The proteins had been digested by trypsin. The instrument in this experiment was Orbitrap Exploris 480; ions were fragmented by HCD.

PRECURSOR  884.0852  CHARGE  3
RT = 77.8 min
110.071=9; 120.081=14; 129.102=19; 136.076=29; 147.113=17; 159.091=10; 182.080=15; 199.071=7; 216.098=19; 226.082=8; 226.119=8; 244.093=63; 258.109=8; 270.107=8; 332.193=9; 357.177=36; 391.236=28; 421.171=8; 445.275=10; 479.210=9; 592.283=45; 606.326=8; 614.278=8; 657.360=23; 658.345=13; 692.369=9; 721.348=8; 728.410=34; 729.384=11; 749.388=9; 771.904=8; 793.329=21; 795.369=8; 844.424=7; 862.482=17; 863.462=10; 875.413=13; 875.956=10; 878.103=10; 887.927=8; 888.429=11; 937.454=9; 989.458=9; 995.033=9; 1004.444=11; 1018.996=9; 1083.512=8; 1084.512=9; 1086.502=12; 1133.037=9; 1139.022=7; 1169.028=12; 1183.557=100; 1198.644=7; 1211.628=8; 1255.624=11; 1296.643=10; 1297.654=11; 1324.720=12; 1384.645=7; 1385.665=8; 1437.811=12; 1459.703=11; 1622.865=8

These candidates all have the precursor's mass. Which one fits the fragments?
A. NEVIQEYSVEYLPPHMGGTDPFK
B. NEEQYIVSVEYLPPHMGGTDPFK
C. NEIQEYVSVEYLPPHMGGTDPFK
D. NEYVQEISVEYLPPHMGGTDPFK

Option C. Ion types: b and y; matched: 12 for A, 13 for B, 16 for C and 12 for D.

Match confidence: 90%
Fragment annotation: y11+ at 1183.557 | b2+ at 244.093 | y11++ at 592.283 | b3+ at 357.177 | Y immonium at 136.076 | y3+ at 391.236 | a2+ at 216.098 | y1-H2O+ at 129.102 | y1+ at 147.113 | F immonium at 120.081 | y10+ at 1086.502 | y12+ isotope at 1297.654 | y13+ at 1459.703 | y16++ isotope at 888.429 | y12+ at 1296.643 | y17++ at 937.454 | y9+ at 989.458 | H immonium at 110.071 | internal-EYVS at 479.210 | y18++ at 1018.996 | y19++ at 1083.512 | b2-H2O+ at 226.082 | internal-QE at 258.109 | b5+ at 614.278 | internal-QEY at 421.171 | y7+ at 721.348 | y16++ at 887.927 | y20-NH3++ at 1139.022
Probably co-isolated: ALESPERPFLAILGGAK, charge 2, m/z 885.00; its peaks: y4+ at 332.193 | y5+ at 445.275 | b12+ at 1324.720 | b13+ at 1437.811